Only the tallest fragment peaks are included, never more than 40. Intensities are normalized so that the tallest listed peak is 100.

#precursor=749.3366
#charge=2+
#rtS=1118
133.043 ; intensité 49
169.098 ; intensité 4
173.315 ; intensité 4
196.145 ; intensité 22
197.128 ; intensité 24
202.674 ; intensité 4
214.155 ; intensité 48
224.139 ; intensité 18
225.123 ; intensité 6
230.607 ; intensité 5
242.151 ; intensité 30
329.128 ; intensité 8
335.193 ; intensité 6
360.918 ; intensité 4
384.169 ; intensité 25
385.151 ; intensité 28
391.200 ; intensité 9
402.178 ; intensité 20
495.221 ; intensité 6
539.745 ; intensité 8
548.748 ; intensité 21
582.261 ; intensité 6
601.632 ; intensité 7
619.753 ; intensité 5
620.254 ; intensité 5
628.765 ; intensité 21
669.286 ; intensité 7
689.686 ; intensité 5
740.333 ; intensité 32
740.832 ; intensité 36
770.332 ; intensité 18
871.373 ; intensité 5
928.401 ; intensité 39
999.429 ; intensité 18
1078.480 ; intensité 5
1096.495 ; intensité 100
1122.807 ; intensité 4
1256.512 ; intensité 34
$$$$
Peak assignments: Imm-C(cam) (133.04) | internal PA (169.10) | a2 (214.16) | b2-H2O (224.14) | b2-NH3 (225.12) | b2 (242.15) | internal C[Carbamidomethyl]PA (329.13) | y3 (335.19) | b3-H2O (384.17) | b3-NH3 (385.15) | b3 (402.18) | y4 (495.22) | y11-H2O++ (539.75) | y11++ (548.75) | y5 (582.26) | y12-H2O++ (619.75) | y12-NH3++ (620.25) | y12++ (628.77) | y6 (669.29) | precursor-H2O++ (740.33) | precursor-NH3++ (740.83) | y7 (770.33) | y8 (871.37) | y9 (928.40) | y10 (999.43) | y11-H2O (1078.48) | y11 (1096.50) | y12 (1256.51)
Candidate: QIC[Carbamidomethyl]PAGTTSSC[Carbamidomethyl]TSK (prob. 0.99)
Mods: carbamidomethylation on C3 and carbamidomethylation on C11
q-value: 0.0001
Precursor neutral mass: 1496.659 Da

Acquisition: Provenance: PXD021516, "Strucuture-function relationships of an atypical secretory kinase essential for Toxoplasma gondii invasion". Sample: Toxoplasma gondii GT1. Proteins were cut into peptides with trypsin. Acquired on Q Exactive Plus.